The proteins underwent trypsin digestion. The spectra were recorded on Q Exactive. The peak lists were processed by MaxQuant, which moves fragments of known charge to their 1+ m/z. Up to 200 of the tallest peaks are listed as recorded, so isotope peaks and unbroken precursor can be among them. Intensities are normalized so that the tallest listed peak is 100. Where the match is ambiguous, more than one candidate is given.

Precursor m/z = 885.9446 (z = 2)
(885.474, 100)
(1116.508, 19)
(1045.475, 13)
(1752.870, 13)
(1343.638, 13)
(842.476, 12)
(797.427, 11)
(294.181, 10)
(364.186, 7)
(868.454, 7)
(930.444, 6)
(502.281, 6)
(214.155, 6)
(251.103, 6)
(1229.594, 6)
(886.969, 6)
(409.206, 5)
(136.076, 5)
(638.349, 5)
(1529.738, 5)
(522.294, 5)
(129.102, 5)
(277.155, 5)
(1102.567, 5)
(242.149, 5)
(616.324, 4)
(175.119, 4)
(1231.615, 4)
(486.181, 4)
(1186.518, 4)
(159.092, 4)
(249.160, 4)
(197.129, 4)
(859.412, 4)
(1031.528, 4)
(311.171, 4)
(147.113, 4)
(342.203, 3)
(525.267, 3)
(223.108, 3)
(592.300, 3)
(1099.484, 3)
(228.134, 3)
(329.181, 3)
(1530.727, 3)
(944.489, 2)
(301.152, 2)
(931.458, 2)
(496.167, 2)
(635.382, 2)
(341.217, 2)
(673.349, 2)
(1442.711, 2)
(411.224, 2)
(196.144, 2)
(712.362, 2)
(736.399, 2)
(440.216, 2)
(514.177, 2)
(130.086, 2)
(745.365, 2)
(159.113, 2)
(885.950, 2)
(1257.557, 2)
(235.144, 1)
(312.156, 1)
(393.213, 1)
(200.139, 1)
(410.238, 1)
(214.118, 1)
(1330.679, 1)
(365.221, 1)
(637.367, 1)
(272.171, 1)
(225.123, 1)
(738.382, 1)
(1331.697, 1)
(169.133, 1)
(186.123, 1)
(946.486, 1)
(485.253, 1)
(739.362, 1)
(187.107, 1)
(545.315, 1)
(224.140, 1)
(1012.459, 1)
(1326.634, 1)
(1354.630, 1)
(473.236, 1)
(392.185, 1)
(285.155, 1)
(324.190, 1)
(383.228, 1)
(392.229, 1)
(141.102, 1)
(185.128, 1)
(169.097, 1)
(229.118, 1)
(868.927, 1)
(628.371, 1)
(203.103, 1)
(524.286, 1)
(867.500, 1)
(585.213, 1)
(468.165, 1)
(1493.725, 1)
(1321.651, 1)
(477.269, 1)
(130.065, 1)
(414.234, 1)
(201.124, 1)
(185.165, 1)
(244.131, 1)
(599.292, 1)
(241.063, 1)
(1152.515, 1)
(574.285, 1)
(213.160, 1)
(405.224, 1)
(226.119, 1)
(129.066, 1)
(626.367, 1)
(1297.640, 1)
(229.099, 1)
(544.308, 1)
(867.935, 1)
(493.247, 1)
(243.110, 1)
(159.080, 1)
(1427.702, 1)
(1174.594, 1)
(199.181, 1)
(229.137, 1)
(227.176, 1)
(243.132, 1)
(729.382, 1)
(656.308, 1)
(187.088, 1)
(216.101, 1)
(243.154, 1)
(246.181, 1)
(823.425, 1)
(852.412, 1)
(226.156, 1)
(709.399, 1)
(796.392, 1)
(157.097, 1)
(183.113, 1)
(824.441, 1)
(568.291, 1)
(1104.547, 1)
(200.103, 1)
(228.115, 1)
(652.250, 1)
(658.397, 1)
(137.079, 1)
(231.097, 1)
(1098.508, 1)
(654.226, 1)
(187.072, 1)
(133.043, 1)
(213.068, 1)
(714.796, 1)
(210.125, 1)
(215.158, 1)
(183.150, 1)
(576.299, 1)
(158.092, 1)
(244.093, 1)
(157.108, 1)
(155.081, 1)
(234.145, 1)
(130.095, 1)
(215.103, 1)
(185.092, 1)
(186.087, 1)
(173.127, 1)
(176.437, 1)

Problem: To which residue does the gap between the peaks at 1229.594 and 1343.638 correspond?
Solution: The spacing comes out at 114.044. That corresponds to asparagine (N), residue mass 114.043.

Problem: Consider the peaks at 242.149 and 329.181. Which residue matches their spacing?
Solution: It works out to 87.032, which fits serine (S) (residue mass 87.032).

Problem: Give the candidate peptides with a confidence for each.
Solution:
1. QLSVNLADANENPMVR | 99%

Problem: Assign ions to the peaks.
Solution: 1116.508 y(10), 1045.475 y(9), 1343.638 y(12), 930.444 y(8), 502.281 y(4), 214.155 a(2), 1229.594 y(11), 638.349 b(6)-17, 1529.738 y(14), 242.149 b(2), 616.324 y(5), 175.119 y(1), 859.412 y(7), 311.171 b(3)-18, 525.267 b(5)-17, 1099.484 y(10)-17, 329.181 b(3), 301.152 internal SVN, 1442.711 y(13), 411.224 b(4)-17, 745.365 y(6), 885.950 p^2, 312.156 b(3)-17, 410.238 b(4)-18, 637.367 b(6)-18, 225.123 b(2)-17, 485.253 y(4)-17, 224.140 b(2)-18, 524.286 b(5)-18, 414.234 internal LSVN, 599.292 y(5)-17, 405.224 y(3), 243.154 b(2) isotope, 823.425 b(8)-18, 1098.508 y(10)-18, 215.158 a(2) isotope, 158.092 y(1)-17, 157.108 y(1)-18

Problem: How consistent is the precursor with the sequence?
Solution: Calc. m/z 885.9438, error +0.9 ppm.

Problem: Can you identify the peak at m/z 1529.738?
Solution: The annotation at m/z 1529.738 is y(14), which stands for the last 14 residues (SVNLADANENPMVR), charge 1+.